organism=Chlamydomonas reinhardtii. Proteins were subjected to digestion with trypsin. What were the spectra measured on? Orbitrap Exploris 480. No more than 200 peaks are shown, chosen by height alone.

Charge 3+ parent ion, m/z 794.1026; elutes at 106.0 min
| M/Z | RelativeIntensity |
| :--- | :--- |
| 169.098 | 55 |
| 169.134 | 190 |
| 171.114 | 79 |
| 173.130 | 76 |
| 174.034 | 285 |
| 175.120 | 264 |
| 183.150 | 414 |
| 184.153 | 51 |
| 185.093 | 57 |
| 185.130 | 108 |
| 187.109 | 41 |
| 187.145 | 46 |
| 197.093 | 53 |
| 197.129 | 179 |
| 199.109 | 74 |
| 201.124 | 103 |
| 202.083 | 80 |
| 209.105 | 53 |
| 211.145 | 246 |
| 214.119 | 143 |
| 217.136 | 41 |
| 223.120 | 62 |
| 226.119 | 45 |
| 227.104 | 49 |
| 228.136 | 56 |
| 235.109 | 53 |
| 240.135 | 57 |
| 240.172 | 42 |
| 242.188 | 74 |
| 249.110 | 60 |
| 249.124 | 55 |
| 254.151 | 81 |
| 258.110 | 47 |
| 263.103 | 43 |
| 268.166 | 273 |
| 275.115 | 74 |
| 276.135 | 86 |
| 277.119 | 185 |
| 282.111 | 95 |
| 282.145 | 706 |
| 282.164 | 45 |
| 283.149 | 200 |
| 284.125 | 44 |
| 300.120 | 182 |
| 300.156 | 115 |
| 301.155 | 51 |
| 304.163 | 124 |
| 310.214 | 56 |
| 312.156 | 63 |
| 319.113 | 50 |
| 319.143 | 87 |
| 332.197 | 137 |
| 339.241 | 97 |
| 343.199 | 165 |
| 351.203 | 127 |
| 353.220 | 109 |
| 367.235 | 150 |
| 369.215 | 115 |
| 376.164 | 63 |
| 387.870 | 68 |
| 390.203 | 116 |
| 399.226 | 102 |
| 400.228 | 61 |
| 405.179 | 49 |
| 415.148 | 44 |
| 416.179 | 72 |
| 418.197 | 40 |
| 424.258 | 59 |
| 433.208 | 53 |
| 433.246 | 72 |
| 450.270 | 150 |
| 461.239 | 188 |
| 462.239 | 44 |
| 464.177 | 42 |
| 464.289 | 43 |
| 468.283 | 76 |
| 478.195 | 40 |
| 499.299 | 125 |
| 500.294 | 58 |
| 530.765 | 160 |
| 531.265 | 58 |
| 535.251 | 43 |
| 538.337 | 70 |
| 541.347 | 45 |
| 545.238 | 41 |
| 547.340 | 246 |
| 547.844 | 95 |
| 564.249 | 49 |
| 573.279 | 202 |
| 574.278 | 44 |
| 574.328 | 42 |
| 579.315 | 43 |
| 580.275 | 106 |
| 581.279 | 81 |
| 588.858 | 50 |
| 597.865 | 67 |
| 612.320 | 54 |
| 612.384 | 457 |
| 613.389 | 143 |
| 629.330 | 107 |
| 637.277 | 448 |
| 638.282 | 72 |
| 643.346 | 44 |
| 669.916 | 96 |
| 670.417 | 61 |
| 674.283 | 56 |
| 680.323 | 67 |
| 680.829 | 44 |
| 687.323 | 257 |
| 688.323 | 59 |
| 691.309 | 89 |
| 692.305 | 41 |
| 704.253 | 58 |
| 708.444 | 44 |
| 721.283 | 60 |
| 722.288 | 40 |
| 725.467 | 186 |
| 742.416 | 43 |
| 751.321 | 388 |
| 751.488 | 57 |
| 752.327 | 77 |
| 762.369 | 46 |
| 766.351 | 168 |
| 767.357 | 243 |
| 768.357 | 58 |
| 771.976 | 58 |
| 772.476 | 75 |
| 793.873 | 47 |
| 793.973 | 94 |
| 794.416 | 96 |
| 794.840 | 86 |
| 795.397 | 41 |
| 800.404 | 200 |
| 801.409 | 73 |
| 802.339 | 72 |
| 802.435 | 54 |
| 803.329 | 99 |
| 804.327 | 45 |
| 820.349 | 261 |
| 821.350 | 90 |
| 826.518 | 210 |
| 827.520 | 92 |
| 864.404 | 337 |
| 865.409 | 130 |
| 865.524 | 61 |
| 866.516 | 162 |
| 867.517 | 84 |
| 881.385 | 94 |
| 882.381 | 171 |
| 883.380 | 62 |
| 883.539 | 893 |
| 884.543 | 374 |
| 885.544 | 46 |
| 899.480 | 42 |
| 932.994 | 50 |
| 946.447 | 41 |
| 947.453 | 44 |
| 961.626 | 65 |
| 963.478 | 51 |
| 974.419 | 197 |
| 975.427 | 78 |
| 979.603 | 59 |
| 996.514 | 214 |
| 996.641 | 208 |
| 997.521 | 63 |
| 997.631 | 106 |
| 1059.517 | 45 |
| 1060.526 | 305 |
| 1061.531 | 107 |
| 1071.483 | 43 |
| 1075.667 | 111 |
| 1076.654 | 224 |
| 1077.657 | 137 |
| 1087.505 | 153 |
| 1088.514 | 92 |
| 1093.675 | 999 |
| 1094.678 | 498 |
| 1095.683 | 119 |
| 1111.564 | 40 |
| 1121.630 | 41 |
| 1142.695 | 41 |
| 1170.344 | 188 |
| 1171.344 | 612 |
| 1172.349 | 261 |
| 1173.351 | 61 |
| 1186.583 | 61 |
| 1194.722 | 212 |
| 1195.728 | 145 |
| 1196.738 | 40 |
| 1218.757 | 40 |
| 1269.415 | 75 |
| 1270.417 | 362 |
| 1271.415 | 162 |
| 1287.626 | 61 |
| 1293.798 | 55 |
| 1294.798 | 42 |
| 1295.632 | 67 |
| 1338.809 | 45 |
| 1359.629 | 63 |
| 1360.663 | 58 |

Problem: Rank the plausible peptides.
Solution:
1) VNSDFQEPGLVTPLGTLLRPLN | firm, 99%

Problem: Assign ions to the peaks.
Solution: b2-NH3 (197.093), b2 (214.119), y2-H2O (228.136), internal PGL (268.166), b3-NH3 (284.125), b3 (301.155), y3 (343.199), internal PGLV (367.235), internal TPLG (369.215), internal FQE (405.179), b4 (416.179), internal NSDF (464.177), internal PGLVT (468.283), internal SDFQ (478.195), y4 (499.299), y10-H2O 2+ (538.337), b5-H2O (545.238), y10 2+ (547.340), y10 2+ 13C (547.844), y11-H2O 2+ (588.858), y11 2+ (597.865), y5 (612.384), y5 13C (613.389), b6-NH3 (674.283), b6 (691.309), y6-NH3 (708.444), y6 (725.467), y15-H2O 2+ (771.976), y15-H2O 2+ 13C (772.476), b7-H2O (802.339), b7-NH3 (803.329), b7-NH3 13C (804.327), b7 (820.349), b7 13C (821.350), y7 (826.518), y7 13C (827.520), y8-H2O (865.524), y8-NH3 (866.516), y8-NH3 13C (867.517), y8 (883.539), y8 13C (884.543), y8 13C2 (885.544), b9 (974.419), b9 13C (975.427), y9-NH3 (979.603), a10 (1059.517), y10-H2O (1075.667), y10-NH3 (1076.654), y10-NH3 13C (1077.657), b10 (1087.505), b10 13C (1088.514), y10 (1093.675), y10 13C (1094.678), y10 13C2 (1095.683), b11 (1186.583), y11 (1194.722), y11 13C (1195.728), y11 13C2 (1196.738), b12 (1287.626), y12 (1293.798), y12 13C (1294.798)

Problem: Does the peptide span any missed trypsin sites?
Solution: No, none.